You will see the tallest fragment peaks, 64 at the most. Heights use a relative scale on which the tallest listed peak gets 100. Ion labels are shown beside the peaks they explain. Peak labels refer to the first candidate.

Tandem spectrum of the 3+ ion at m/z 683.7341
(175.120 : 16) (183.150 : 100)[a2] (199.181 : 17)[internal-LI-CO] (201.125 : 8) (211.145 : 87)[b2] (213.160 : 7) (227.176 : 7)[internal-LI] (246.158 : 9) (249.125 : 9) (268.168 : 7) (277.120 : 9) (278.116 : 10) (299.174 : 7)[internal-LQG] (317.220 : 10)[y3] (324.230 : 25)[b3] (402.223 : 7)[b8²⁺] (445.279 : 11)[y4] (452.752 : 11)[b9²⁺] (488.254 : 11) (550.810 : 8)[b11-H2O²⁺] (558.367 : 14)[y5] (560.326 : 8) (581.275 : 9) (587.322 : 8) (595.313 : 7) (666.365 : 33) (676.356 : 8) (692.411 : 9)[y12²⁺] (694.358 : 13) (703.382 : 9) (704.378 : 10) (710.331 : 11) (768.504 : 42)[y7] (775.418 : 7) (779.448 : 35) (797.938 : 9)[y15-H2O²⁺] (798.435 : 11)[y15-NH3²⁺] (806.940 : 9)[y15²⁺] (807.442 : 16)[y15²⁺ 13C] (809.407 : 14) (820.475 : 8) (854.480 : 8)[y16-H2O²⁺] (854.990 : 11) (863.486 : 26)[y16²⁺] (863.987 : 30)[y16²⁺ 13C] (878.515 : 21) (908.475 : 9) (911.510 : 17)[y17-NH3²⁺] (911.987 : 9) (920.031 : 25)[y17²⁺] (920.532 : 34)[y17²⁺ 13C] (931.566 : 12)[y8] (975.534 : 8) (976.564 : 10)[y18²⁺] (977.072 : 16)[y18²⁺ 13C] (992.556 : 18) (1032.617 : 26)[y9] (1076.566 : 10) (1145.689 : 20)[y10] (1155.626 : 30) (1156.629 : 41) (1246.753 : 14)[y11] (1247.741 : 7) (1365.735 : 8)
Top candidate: PLILGGDHTITYPILQGIK
Confidence: almost certain
Also possible: nothing close
Mods: none
Calculated monoisotopic mass: 2048.1670 Da
Mass error: +6.6 ppm
Intensity explained: 59%
Cleavages seen: 13 of 18
Residues the ladder does not order: G5-D7, P13-I14, G17-K19

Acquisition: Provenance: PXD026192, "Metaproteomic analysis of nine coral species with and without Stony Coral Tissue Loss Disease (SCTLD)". Experimental condition: organism: Diploria labyrinthiformis; material: coral nubbin (tissue with skeleton). The protease used was trypsin. Mass spectrometer used: Orbitrap Fusion Lumos.